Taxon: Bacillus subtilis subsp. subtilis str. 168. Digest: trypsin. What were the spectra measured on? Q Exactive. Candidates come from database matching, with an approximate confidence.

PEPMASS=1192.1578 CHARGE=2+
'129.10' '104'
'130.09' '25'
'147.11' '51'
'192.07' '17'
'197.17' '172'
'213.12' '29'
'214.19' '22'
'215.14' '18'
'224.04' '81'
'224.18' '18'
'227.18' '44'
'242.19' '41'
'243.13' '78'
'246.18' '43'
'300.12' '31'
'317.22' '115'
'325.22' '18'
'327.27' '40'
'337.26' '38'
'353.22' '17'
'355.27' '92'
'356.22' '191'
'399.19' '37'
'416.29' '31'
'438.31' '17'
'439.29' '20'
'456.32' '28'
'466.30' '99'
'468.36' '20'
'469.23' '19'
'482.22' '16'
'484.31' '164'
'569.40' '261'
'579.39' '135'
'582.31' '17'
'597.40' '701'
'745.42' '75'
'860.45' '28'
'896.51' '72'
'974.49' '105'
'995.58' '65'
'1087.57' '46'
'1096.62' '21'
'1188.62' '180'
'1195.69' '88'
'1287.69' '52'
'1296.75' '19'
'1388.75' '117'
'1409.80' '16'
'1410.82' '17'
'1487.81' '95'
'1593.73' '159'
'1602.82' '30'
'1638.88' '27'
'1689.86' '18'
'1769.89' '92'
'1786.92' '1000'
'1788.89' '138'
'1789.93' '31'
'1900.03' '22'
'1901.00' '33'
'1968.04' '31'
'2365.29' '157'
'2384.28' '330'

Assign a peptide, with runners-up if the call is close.
1. KLLEIPSDVTVTLNDNNTVAVK | almost certain, 99%

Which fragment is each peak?
129.10 = y1-H2O, 130.09 = y1-NH3, 147.11 = y1, 214.19 = a2, 215.14 = internal-TL, 224.18 = b2-H2O, 227.18 = internal-LL, 242.19 = b2, 243.13 = internal-LE, 246.18 = y2, 300.12 = internal-PSD, 317.22 = y3, 327.27 = a3, 337.26 = b3-H2O, 355.27 = b3, 356.22 = internal-LLE, 399.19 = internal-PSDV, 416.29 = y4, 456.32 = a4, 466.30 = b4-H2O, 484.31 = b4, 569.40 = a5, 579.39 = b5-H2O, 597.40 = b5, 745.42 = y7, 860.45 = y8, 896.51 = b8, 974.49 = y9, 995.58 = b9, 1087.57 = y10, 1096.62 = b10, 1188.62 = y11, 1195.69 = b11, 1287.69 = y12, 1296.75 = b12, 1388.75 = y13, 1487.81 = y14, 1602.82 = y15, 1638.88 = b15, 1689.86 = y16, 1769.89 = y17-NH3, 1786.92 = y17, 1968.04 = b18

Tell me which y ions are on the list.
y1, y2, y3, y4, y7, y8, y9, y10, y11, y12, y13, y14, y15, y16 and y17.

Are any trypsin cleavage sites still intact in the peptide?
1 left uncut: after K1.

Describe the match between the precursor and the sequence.
We calculate m/z 1192.1576, so the error is +0.2 ppm.